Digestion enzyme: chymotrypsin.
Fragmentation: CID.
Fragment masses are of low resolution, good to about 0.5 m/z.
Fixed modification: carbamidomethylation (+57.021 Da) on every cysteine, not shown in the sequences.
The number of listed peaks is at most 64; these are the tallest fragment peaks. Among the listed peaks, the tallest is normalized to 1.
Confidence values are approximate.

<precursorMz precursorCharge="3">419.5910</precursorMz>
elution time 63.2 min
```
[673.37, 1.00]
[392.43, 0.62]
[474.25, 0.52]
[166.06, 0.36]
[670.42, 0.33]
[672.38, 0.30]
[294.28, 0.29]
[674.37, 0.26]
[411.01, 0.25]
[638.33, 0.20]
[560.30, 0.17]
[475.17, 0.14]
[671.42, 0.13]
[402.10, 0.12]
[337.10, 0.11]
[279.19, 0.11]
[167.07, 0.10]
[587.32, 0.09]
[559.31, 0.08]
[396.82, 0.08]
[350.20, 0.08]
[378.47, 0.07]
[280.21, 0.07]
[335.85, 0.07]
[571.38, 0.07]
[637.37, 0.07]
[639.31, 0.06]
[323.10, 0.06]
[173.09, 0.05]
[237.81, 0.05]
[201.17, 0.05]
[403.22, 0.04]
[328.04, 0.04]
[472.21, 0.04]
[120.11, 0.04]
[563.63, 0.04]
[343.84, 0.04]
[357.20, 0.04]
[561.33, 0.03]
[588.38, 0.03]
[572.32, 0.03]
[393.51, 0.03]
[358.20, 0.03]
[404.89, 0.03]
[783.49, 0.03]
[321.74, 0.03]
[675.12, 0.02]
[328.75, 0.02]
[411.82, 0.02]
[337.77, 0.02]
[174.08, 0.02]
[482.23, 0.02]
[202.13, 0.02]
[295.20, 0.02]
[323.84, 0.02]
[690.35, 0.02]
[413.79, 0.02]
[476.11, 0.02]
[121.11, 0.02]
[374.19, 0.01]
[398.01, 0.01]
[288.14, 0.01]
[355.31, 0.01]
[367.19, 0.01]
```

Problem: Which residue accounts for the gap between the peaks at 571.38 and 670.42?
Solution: The gap amounts to 99.04; the matching residue is valine (V) at residue mass 99.07.

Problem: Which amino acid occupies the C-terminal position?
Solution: Leucine or isoleucine, i.e. L/I.

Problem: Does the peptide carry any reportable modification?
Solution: No, none.

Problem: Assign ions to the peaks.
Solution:
474.25,y4
587.32,y5
294.28,y5++
343.84,y6++
571.38,b5
670.42,b6
335.85,b6++
783.49,b7
392.43,b7++
475.17,y4 isotope
572.32,b5 isotope
588.38,y5 isotope
671.42,b6 isotope

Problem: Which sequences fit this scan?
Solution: KLISEVIGERL
Reliability: secure
Other possibilities: n/a

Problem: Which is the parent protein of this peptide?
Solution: Glycerol-3-phosphate dehydrogenase [NAD(+)], cytoplasmic (GPD1, P21695), residues 130 to 140.

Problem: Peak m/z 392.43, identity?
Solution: The ion b7++ accounts for m/z 392.43: the first 7 residues (KLISEVI), charge 2+.

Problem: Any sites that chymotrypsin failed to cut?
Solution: The sequence shows 1: after L2.